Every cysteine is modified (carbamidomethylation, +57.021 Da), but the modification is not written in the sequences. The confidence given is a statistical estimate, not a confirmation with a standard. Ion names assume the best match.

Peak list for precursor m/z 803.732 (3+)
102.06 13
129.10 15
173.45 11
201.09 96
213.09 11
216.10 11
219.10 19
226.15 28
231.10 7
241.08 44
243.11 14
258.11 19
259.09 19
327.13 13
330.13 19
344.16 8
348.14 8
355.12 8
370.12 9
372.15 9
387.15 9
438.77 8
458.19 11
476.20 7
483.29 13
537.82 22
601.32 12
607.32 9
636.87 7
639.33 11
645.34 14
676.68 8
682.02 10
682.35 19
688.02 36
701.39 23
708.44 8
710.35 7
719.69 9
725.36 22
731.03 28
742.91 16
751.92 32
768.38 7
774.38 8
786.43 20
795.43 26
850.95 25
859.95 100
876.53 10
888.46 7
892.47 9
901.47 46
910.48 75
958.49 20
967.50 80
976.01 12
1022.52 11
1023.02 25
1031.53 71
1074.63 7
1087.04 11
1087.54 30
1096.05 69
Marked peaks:
- y2, 219.10
- y3, 348.14
- y4, 476.20
- b2, 226.15
- b4, 483.29
- b6, 708.44
- b8, 876.53
- b8^2, 438.77
- b10, 1074.63
- b10^2, 537.82
- b12^2, 636.87
- b13^2, 701.39
- b14^2, 751.92
- b15^2, 795.43
- b16^2, 859.95
- b17^2, 910.48
- b18^2, 967.50
- b19^2, 1031.53
- b20^2, 1096.05
- y2-H2O, 201.09
- y3-H2O, 330.13
- y4-H2O, 458.19
- b14-H2O^2, 742.91
- b15-H2O^2, 786.43
- b16-H2O^2, 850.95
- b17-H2O^2, 901.47
- b18-H2O^2, 958.49
- b19-H2O^2, 1022.52
- b19-NH3^2, 1023.02
- b20-H2O^2, 1087.04
- b20-NH3^2, 1087.54
- int(TE-H2O), 213.09
- int(TN), 216.10
- int(TE), 231.10
- int(EE-H2O), 241.08
- int(NQ), 243.11
- int(QE), 258.11
- int(EE), 259.09
- int(TNQ), 344.16
- int(NQE), 372.15
- int(QEE), 387.15
- immonium E, 102.06
Peptide matches:
1. KPKEPKPAPTPTETSETNQEEA (confidence 99%)
Elemental formula: C102H165N27O40 | Calculated monoisotopic mass: 2408.1707 Da | Matched intensity: 80% | Bonds covered: 14 of 21 | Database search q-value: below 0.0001 | Species: Sulfurospirillum multivorans

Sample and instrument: The study's record names Sulfurospirillum multivorans and Sulfurospirillum cavolei NBRC 109482. The sample: material: cells; extract: crude extract, short SDS gel cleanup. Digestion was done with trypsin. Mass spectrometer: Orbitrap Fusion. Fragmentation method: HCD.